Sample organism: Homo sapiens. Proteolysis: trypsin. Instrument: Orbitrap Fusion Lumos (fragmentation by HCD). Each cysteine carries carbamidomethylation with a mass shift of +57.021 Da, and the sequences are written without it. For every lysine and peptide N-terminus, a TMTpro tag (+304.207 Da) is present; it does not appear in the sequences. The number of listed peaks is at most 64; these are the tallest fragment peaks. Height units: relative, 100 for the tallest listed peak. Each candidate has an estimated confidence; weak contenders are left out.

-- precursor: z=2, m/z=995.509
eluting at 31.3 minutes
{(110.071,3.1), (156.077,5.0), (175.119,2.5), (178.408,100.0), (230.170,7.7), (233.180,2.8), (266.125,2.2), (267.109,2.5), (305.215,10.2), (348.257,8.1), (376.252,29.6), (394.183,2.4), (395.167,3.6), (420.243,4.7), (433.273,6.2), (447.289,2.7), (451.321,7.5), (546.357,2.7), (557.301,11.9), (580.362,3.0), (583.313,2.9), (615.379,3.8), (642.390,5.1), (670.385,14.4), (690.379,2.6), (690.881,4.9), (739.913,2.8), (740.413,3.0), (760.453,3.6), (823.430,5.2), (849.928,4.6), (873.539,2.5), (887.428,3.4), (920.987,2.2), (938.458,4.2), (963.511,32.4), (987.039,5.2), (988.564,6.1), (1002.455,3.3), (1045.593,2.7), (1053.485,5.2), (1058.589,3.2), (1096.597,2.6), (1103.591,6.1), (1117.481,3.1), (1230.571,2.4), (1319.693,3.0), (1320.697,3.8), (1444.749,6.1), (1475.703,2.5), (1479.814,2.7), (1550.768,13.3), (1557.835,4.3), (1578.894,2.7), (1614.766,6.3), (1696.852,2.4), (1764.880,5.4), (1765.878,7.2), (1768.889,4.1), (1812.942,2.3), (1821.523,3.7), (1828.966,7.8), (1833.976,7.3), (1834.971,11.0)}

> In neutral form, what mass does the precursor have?
The expression (m/z − 1.00728) × 2 evaluates to 1989.003 Da.

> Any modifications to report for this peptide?
Yes. Modification list: oxidation on M10.

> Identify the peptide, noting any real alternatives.
- APSSLIDDCM(+15.99)EK | confident

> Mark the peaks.
305.215 intact tag, 348.257 a1, 376.252 b1, 451.321 y1, 580.362 y2, 760.453 b5, 823.430 y4-CH4SO, 873.539 b6, 887.428 y4, 938.458 y5-CH4SO, 963.511 parent-CH4SO²⁺, 988.564 b7, 1002.455 y5, 1053.485 y6-CH4SO, 1103.591 b8, 1117.481 y6, 1230.571 y7, 1475.703 b11-CH4SO, 1550.768 y11-CH4SO, 1614.766 y11

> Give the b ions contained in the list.
b1, b5, b6, b7 and b8.

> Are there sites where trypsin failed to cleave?
None present.

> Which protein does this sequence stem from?
TBC1 domain family member 4 (TBC1D4, O60343), residues 217 to 228.

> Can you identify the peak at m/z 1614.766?
For m/z 1614.766, the assignment is y11: the last 11 residues (PSSLIDDCMEK), charge 1+.